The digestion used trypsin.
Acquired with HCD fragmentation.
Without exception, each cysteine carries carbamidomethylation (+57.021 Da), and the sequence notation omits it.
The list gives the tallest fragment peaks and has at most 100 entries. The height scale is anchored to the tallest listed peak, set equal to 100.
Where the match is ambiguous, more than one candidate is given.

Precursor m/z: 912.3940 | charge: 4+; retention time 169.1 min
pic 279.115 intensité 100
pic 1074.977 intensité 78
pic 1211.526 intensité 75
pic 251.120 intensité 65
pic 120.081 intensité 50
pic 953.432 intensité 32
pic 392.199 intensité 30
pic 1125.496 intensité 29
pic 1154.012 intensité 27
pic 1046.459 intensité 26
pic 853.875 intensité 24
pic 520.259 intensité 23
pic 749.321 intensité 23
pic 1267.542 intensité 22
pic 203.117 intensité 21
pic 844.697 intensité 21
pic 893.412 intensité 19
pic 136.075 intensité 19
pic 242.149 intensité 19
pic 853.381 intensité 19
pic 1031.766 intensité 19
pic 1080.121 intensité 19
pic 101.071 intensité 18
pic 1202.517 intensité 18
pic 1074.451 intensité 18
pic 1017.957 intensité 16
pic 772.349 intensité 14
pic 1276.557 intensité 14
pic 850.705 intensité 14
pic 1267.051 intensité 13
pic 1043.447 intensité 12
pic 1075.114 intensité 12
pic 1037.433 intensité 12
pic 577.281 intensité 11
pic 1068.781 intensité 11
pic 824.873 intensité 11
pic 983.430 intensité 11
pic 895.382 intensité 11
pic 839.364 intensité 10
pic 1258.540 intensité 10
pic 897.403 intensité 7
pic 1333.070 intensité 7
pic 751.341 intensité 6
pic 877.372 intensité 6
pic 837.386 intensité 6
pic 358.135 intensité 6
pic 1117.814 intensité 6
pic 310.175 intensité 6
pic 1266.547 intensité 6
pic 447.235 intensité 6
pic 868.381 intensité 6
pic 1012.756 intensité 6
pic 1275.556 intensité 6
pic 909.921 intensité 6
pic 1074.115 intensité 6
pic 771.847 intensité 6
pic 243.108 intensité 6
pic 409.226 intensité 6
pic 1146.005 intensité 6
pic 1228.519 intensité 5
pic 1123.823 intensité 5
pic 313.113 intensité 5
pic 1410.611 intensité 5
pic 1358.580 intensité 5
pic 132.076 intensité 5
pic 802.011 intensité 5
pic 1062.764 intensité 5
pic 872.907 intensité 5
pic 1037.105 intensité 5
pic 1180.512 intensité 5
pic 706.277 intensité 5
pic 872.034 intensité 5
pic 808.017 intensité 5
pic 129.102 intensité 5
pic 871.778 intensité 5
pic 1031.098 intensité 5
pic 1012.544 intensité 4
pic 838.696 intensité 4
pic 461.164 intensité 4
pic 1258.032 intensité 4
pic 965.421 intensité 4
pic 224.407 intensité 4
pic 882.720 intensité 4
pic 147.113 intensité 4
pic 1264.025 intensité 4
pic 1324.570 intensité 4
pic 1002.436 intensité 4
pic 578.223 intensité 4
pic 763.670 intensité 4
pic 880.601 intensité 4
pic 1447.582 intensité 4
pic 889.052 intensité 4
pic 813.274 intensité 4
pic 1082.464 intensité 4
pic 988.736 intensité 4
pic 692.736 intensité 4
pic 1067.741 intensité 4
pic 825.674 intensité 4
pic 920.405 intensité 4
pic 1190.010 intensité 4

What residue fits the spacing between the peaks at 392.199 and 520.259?
Here the gap is 128.060, a match for glutamine (Q) with its residue mass of 128.059.

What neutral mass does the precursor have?
Subtract 1.00728 from the m/z and multiply the result by 4: 3645.547 Da.

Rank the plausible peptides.
1) FMIQGGDFSNQN[Deamidated]GTGGESIYGEKFEDENFHYK | 98%

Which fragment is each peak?
  147.113 y1
  310.175 y2
  447.235 y3
  837.386 y6
  1228.519 y9
  771.847 y12^2
  853.381 y13^2
  909.921 y14^2
  953.432 y15^2
  1017.957 y16^2
  1046.459 y17^2
  1074.977 y18^2
  1125.496 y19^2
  1154.012 y20^2
  1211.526 y21^2
  808.017 y21^3
  1275.556 y22^2
  850.705 y22^3
  279.115 b2
  392.199 b3
  520.259 b4
  577.281 b5
  749.321 b7
  983.430 b9
  129.102 y1-H2O
  1202.517 y21-H2O^2
  1266.547 y22-H2O^2
  1267.051 y22-NH3^2
  965.421 b9-H2O
  251.120 a2
  242.149 int IQ
  243.108 int NQ
  358.135 int NQN[Deamidated]
  101.071 imm(Q)
  120.081 imm(F)
  136.075 imm(Y)
  853.875 y13^2+i
  1267.542 y22-NH3^2+i